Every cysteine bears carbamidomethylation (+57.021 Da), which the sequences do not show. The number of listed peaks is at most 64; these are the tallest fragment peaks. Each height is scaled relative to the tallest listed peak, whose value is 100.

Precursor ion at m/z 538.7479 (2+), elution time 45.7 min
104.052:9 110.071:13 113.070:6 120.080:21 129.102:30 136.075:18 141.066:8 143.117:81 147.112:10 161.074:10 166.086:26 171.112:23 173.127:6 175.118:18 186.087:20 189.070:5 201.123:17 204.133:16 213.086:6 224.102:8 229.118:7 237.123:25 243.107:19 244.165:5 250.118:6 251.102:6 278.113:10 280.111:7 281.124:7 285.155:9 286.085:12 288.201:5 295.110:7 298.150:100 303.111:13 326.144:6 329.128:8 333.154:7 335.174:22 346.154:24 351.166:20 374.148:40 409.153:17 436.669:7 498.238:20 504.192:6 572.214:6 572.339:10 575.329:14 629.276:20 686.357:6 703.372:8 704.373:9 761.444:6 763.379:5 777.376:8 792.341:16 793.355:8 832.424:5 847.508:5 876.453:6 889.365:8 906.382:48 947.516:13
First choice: AVNYMYMGK (very strong, 99%)
PTMs: none; Chemical formula: C48H73N11O13S2; Precursor mass error: -1.7 ppm; Bonds covered: 7 of 8; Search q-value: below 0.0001; Organism: Homo sapiens; Measured neutral mass: 1075.481 Da; Order taken from the database: A1-V2
Explained peaks: 104.052 M immonium; 129.102 y(1)-H2O; 136.075 Y immonium; 143.117 a(2); 147.112 y(1); 171.112 b(2); 204.133 y(2); 285.155 b(3); 335.174 y(3); 409.153 internal NYM; 498.238 y(4); 572.214 internal NYMY; 629.276 y(5); 792.341 y(6); 889.365 y(7)-NH3; 906.382 y(7)

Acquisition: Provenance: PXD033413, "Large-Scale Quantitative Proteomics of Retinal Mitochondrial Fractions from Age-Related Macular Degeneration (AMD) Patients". The sample comes from Homo sapiens. The sample: material: retinal pigment epithelium, organelle-enriched fraction; clinical group: early AMD (Minnesota Grading System stage 2). Digestion of the proteins employed trypsin. MS instrument: Orbitrap Fusion Lumos.